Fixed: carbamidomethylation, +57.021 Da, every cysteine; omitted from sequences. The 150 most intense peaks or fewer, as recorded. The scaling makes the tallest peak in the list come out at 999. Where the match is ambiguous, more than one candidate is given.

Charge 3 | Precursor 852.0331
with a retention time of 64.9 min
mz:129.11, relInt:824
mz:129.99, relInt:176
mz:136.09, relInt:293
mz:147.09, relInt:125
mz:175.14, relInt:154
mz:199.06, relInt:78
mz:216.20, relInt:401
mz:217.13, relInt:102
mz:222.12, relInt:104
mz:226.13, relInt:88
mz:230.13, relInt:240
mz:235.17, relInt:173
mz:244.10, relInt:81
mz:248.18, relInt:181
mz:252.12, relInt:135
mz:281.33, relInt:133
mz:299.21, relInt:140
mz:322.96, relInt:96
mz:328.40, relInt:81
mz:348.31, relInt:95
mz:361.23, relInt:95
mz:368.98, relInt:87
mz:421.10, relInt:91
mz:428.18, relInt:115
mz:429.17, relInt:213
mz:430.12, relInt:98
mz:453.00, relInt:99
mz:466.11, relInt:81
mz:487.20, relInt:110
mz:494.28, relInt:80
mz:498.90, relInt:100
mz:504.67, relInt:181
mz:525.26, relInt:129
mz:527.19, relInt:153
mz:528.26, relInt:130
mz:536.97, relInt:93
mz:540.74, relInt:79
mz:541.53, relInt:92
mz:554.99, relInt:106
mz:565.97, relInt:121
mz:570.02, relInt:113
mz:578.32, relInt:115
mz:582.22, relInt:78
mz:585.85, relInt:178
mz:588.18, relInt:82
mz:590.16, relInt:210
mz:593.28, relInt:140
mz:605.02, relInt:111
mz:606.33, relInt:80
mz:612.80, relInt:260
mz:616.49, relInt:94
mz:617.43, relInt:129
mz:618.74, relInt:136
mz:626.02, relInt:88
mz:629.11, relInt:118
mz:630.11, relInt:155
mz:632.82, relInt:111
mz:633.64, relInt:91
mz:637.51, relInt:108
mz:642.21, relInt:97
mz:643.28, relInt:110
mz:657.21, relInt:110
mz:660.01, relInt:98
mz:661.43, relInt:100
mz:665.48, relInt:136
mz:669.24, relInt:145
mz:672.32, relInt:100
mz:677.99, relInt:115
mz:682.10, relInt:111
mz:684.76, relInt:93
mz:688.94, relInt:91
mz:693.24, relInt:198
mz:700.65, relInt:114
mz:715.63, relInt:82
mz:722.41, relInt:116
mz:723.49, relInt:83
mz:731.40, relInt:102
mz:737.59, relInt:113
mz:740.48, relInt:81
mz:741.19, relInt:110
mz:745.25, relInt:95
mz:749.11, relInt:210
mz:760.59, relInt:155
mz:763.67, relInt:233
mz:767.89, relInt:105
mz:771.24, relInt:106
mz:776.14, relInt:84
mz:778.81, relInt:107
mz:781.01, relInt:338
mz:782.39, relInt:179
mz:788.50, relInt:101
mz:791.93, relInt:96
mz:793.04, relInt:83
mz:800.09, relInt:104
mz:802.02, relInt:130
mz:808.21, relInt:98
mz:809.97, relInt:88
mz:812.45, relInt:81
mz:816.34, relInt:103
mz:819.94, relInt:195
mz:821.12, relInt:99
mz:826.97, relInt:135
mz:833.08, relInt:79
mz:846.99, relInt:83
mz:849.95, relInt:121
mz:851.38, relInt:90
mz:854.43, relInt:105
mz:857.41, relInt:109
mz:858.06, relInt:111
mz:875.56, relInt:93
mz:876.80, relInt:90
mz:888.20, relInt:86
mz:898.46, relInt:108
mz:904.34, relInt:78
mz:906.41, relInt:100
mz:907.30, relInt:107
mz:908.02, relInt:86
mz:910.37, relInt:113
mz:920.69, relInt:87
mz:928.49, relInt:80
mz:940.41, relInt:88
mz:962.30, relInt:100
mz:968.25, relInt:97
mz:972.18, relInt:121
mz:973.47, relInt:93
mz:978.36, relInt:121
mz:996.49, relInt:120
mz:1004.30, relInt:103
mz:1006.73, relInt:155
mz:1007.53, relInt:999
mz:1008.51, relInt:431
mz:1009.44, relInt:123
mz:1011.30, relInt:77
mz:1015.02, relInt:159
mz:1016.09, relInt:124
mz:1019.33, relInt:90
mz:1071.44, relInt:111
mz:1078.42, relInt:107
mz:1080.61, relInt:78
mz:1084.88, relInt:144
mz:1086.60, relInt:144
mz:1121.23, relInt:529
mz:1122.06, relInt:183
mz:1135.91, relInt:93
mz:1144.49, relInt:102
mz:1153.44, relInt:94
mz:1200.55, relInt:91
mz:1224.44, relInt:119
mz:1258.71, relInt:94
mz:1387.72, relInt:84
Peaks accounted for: y(1)+ +R 175.14 | y(6)+ 782.39 | y(7)+ +Q 910.37 | y(8)+ +P 1007.53 | y(9)+ +H 1144.49 | y(10)+ +N 1258.71 | y(10)++ 630.11 | y(11)+ +E 1387.72 | y(12)++ +Y 776.14 | y(13)++ +Y 857.41 | y(16)++ +SEV 1015.02 | b(2)+ +SK 216.20 | b(8)+ 1004.30 | y(18)-H3PO4++ 1121.23 | b(3)-H3PO4+ 299.21 | b(4)-H3PO4+ 428.18 | b(8)-H3PO4+ 906.41 | imm. Y 136.09 | y(8)+ isotope 1008.51
Leading candidate: SKT[Phospho]ESEVYYENHPQSYYHGR
Confidence: 75%
Runners-up: SKTES[Phospho]EVYYENHPQSYYHGR (prob. 15%); S[Phospho]KTESEVYYENHPQSYYHGR (prob. 5%)
The site of the modification is ambiguous.
Species: Saccharomyces cerevisiae

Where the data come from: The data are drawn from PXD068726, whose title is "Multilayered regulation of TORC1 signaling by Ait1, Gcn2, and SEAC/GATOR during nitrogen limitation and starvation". Organism(s): Saccharomyces cerevisiae. Enzymatic digestion was performed using trypsin. Spectra were acquired on Orbitrap Fusion Lumos. Fragment tolerance: 0.5 m/z.